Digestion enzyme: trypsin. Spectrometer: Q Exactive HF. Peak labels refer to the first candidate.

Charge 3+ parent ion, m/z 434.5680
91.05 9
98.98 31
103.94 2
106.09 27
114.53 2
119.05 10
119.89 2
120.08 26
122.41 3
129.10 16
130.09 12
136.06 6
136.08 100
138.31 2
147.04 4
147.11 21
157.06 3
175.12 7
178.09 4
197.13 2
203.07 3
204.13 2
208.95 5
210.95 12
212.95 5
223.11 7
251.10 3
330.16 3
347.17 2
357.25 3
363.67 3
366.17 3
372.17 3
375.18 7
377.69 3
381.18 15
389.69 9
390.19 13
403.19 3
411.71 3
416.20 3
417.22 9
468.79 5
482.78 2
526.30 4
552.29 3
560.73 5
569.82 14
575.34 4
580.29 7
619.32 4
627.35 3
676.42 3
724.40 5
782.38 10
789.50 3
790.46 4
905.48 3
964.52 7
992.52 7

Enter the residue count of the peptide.
10 residues.

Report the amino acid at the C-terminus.
The residue is lysine (K).

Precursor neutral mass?
With 1.00728 as the proton mass, (m/z − 1.00728) × 3 = 1300.682 Da.

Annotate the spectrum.
147.11  y1
357.25  y3
676.42  y5
789.50  y6
468.79  y7^2
526.30  y8^2
569.82  y9^2
251.10  b2
782.38  b6
129.10  y1-H2O
130.09  y1-NH3
223.11  a2
203.07  internal SD
417.22  internal RYP
120.08  F immonium
136.08  Y immonium

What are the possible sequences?
YSDFIRYPIK
P(correct): 99%